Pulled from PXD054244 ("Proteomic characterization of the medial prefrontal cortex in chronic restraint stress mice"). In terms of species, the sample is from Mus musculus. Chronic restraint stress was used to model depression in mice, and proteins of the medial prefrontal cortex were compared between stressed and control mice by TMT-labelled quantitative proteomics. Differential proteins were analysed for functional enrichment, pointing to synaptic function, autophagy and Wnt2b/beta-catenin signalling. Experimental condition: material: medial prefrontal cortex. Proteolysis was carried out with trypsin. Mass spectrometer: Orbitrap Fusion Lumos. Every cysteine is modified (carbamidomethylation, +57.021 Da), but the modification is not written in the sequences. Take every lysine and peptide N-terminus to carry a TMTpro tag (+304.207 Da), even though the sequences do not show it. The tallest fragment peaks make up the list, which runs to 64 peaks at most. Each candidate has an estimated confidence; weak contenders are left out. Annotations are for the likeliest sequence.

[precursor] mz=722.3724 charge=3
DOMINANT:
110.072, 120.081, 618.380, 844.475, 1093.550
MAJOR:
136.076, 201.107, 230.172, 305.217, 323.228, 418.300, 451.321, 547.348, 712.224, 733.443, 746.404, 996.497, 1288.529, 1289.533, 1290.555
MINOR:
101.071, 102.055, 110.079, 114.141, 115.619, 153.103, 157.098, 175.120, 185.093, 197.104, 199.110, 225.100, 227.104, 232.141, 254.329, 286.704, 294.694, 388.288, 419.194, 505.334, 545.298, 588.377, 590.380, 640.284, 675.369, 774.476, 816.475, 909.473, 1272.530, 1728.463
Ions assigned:
101.071	Imm-Q
102.055	Imm-E
136.076	Imm-Y
175.120	y1
305.217	whole tag
418.300	b1
419.194	int(PSYA)
547.348	b2
590.380	a3
618.380	b3
675.369	y5
746.404	y6
844.475	b5
909.473	y7
996.497	y8
1093.550	y9
Call: LEAPEPMPSYAQMLQR - probable
PTMs: only the fixed ones
Calculated mass: 2164.0981 Da
Intensity explained: 43%
Backbone bonds with an ion: 10 of 15
Protein: Ceramide synthase 1 (Cers1, P27545)
Organism: Mus musculus
Observed mass: 2164.095 Da
Order not shown by the fragments: P4-E5, P6-M7, Q12-Q15